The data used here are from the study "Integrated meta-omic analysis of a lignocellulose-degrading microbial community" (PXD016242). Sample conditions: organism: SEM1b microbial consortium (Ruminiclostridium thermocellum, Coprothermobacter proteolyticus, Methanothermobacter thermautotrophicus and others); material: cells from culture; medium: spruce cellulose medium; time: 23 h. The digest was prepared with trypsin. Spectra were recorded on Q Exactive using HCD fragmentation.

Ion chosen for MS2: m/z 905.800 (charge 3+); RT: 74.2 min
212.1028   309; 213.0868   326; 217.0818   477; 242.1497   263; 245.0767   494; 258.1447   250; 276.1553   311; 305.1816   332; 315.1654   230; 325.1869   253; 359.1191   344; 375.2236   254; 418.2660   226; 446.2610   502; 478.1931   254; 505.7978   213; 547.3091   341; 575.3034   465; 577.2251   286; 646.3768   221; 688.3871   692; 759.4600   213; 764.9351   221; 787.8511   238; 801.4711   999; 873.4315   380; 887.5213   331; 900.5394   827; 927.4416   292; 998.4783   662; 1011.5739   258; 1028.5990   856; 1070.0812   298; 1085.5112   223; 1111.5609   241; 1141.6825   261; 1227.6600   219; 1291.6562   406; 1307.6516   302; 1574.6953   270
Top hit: DEGGFAPNLKTDEEAIQVILEAVEK - 0.99
Matched intensity: 63% | Bonds covered: 12 of 24 | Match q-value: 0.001 | Protein's organism: Acetivibrio thermocellus | Observed mass: 2714.378 Da
Peaks accounted for: 212.1028 internal-PN | 217.0818 a2 | 242.1497 internal-IQ | 245.0767 b2 | 258.1447 y2-H2O | 276.1553 y2 | 325.1869 internal-PNL | 359.1191 b4 | 375.2236 y3 | 446.2610 y4 | 505.7978 y9-H2O^2 | 575.3034 y5 | 577.2251 b6 | 688.3871 y6 | 787.8511 b15^2 | 801.4711 y7 | 900.5394 y8 | 1011.5739 y9-NH3 | 1028.5990 y9 | 1070.0812 y19^2 | 1141.6825 y10 | 1574.6953 b15